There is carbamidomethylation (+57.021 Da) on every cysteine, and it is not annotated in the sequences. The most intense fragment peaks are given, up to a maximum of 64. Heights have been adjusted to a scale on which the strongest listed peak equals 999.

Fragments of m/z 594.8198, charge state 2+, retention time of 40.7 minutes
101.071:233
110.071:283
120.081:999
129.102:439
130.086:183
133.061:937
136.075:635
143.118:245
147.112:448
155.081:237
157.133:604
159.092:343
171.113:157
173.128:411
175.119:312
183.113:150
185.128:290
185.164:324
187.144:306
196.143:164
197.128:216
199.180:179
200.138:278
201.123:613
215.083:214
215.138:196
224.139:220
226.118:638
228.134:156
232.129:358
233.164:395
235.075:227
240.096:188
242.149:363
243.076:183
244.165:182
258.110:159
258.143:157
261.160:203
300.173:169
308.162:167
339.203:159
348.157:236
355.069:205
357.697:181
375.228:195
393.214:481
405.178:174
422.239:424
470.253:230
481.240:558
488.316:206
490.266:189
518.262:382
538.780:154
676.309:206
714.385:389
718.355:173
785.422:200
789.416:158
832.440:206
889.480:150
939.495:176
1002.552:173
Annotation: y1 +N at 133.061, y2 +V at 232.129, b2 +M(ox)S at 235.075, b3 +L at 348.157, b4 +G at 405.178, b5 +L at 518.262, b7 +PV at 714.385, b8 +A at 785.422, b10-H2O at 939.495, a5 at 490.266
Candidate peptides:
- M(ox)SLGLPVAATVN | high, 99%
Modified residues: oxidation on M1 | Monoisotopic mass: 1187.6220 Da | Precursor error: +2.6 ppm | Share of listed intensity explained: 17% | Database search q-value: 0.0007 | Neutral mass: 1187.625 Da | Specificity: one end was not made by the enzyme | Order taken from the database: M1-S2, P6-V7, A9-T10

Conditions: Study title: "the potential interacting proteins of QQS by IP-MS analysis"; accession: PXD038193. The sample under study is from Arabidopsis thaliana. Sample details: material: anthers; time: flower stage 12-15; genotype: QQS overexpression (35S:QQS-GFP); extract: anti-GFP immunoprecipitation. The digestion used trypsin. Mass spectrometer LTQ, fragmentation HCD.